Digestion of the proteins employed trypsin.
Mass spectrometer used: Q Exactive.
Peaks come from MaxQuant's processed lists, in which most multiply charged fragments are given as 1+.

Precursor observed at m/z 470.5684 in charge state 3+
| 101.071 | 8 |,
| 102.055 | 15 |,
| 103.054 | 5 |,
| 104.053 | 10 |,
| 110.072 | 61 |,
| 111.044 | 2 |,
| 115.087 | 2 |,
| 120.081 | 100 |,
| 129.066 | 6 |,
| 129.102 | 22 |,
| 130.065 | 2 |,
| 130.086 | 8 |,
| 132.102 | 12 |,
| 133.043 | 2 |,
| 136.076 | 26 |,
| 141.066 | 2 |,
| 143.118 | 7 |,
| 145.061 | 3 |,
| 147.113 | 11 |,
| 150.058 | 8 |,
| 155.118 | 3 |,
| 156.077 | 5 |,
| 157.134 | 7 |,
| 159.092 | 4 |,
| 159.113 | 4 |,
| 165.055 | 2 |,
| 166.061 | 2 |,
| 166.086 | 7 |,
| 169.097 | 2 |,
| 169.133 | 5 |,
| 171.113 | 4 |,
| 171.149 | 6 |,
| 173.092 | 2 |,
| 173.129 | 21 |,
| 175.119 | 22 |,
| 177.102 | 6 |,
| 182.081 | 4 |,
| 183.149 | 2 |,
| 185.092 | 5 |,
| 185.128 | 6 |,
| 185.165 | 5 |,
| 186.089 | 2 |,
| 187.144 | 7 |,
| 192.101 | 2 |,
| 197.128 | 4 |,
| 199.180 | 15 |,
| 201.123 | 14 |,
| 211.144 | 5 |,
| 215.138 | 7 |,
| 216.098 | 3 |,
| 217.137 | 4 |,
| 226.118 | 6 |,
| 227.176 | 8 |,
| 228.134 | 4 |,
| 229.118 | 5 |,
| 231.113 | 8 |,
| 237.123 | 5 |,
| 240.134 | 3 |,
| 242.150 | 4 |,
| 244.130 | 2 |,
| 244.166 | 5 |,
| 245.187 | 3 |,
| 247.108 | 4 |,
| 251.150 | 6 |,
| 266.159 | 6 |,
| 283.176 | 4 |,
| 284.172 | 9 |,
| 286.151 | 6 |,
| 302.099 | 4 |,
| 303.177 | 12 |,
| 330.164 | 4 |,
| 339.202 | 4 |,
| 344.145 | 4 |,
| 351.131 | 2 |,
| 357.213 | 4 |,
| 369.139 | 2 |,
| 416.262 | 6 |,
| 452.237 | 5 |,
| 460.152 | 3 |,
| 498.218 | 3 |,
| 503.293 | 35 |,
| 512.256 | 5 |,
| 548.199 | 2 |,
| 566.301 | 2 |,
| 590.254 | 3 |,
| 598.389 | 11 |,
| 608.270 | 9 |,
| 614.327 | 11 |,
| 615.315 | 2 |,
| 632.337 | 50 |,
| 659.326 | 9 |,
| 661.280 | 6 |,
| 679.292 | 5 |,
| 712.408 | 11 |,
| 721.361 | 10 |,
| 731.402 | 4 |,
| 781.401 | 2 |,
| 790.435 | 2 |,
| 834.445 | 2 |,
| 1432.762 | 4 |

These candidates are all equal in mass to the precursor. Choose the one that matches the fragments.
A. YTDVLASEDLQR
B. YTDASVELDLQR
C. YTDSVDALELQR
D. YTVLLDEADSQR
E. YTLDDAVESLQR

Final answer: E, YTLDDAVESLQR. Matched b and y ion counts: 3 for A, 3 for B, 3 for C, 2 for D and 7 for E.

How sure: very strong
Explained peaks: 101.071 immonium Q | 102.055 immonium E | 136.076 immonium Y | 175.119 y1 | 237.123 a2 | 247.108 b2-H2O | 286.151 y2-NH3 | 302.099 internal DDA | 303.177 y2 | 330.164 internal TLD | 344.145 internal LDD | 416.262 y3 | 503.293 y4 | 614.327 y5-H2O | 615.315 y5-NH3 | 632.337 y5 | 661.280 b6-H2O | 679.292 b6 | 731.402 y6